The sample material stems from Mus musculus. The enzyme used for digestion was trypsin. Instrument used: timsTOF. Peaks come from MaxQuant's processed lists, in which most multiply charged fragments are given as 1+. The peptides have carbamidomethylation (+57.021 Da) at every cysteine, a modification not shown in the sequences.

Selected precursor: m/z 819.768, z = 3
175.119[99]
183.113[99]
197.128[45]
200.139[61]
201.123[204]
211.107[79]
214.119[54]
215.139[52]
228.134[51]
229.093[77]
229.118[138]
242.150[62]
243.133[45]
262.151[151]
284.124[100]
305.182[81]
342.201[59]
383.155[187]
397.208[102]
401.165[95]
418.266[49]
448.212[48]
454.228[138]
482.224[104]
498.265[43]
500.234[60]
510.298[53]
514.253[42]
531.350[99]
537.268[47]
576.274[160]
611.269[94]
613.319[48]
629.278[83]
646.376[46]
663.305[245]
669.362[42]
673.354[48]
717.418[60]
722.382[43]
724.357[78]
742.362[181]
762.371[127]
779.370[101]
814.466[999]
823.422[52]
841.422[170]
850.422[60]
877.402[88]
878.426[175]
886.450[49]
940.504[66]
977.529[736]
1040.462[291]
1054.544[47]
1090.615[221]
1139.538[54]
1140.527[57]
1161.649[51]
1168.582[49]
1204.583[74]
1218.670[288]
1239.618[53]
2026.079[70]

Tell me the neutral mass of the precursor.
Neutral mass: 2456.282 Da; formula: (m/z − 1.00728) × 3.

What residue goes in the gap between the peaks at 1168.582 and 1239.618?
Gap 71.036: alanine (A), residue mass 71.037.

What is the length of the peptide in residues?
It has 24 residues.

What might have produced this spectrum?
EVGDVEIVVNNAGAIYPADLLSAK
Estimated probability: 0.99

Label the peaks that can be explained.
200.139: y2-H2O; 201.123: a2; 211.107: b2-H2O; 214.119: int(VN); 215.139: int(EI-CO); 229.093: int(NN); 229.118: b2; 242.150: int(GAI); 243.133: int(EI); 284.124: int(PAD); 305.182: y3; 342.201: int(VEI); 383.155: b4-H2O; 397.208: int(PADL); 401.165: b4; 418.266: y4; 482.224: b5-H2O; 500.234: b5; 531.350: y5; 611.269: b6-H2O; 629.278: b6; 646.376: y6; 717.418: y7; 724.357: b7-H2O; 742.362: b7; 814.466: y8; 823.422: b8-H2O; 841.422: b8; 940.504: b9; 977.529: y9; 1054.544: b10; 1090.615: y10; 1161.649: y11; 1168.582: b11; 1218.670: y12; 1239.618: b12

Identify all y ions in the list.
y3, y4, y5, y6, y7, y8, y9, y10, y11 and y12.

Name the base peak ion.
Peak m/z 814.466 -> y8: the last 8 residues (PADLLSAK), charge 1+.